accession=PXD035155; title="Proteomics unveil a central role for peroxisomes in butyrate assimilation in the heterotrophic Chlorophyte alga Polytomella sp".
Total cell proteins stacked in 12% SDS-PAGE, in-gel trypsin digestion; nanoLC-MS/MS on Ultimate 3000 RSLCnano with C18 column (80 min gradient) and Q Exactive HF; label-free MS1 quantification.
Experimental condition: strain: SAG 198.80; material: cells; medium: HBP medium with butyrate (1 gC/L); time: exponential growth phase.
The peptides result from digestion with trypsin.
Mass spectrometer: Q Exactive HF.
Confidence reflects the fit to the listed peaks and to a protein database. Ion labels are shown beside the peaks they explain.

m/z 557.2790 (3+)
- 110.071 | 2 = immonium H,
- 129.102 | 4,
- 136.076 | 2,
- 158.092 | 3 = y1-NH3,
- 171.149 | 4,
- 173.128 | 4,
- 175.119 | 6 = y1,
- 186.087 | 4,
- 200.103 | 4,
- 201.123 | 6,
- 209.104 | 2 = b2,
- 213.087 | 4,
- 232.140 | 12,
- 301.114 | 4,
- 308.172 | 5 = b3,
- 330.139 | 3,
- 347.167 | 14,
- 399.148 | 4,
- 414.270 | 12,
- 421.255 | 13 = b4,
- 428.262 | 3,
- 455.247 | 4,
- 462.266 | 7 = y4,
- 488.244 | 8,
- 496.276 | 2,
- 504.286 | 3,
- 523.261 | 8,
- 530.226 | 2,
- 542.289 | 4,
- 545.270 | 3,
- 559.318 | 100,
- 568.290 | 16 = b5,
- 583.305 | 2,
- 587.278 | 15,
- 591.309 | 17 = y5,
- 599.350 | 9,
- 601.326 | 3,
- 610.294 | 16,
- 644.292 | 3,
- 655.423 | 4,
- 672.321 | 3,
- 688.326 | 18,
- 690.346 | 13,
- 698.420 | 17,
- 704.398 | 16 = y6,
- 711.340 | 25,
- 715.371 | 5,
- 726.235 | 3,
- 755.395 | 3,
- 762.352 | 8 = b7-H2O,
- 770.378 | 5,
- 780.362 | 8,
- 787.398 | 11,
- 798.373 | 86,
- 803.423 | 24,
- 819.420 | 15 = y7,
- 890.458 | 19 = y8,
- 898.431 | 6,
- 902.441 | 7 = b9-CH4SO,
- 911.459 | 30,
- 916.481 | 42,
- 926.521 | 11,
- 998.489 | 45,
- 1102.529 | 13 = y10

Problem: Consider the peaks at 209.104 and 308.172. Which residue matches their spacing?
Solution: The peaks are 99.068 apart, matching valine (V) with residue mass 99.068.

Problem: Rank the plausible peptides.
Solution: HAVIM[Oxidation]PDADIESTVR
Match confidence: 99%

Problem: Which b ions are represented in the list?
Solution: b2, b3, b4 and b5.

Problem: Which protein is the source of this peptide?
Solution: methylmalonate-semialdehyde dehydrogenase (CoA acylating) (PPAR00522_LOCUS416, A0A7S0UIT6, Polytomella parva), residues 298 to 312.

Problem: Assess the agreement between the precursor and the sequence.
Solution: Referenced to the computed m/z of 557.2787, the error is +0.6 ppm.